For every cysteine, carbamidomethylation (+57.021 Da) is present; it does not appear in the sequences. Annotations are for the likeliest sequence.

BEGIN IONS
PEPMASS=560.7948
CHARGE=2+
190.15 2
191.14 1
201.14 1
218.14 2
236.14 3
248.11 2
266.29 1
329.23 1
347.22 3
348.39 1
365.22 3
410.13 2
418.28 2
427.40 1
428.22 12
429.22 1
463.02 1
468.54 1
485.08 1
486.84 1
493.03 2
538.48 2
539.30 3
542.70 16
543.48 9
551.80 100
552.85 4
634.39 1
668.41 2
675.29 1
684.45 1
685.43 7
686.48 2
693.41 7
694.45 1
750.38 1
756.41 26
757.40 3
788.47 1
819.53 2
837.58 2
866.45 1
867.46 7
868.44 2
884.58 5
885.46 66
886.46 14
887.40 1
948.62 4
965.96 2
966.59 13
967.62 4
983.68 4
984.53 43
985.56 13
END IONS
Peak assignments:
y4	428.22
y6 +QE	685.43
y7 +A	756.41
y8 +E	885.46
y9 +V	984.53
b2 +K[+8.0142]V	236.14
b3 +E	365.22
b6 +AQE	693.41
b9 +GSE	966.59
y5-18	539.30
y6-17	668.41
y8-18	867.46
b2-18	218.14
b3-18	347.22
b9-18	948.62
p-18^2	551.80
y4 13C	429.22
y6 13C	686.48
b6 13C	694.45
y7 13C	757.40
y8 13C	886.46
y9 13C	985.56
Assignment: K[+8.0142]VEAQEGSEK[+8.0142]
Confidence: very strong
Modifications: a heavy SILAC label on K1 and a heavy SILAC label on K10; Chemical formula: C33[13C]12H77N9[15N]4O19; Calculated monoisotopic mass: 1119.5743 Da; Precursor mass error: +0.7 ppm; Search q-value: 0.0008; Protein match: Small ribosomal subunit protein uS19 (rpsS, A6QJ88); Order not shown by the fragments: Q5-E6, G7-E9

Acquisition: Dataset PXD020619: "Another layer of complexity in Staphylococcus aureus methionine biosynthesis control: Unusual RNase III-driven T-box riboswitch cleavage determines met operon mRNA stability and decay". The sample is from Staphylococcus aureus subsp. aureus str. Newman. Recorded for this sample: strain: Newman; material: cells; medium: chemically defined medium without methionine; treatment: methionine addition after methionine deprivation; dose: 10 mM methionine. Proteins were digested with trypsin. Expect fragment mass errors of up to 0.5 m/z.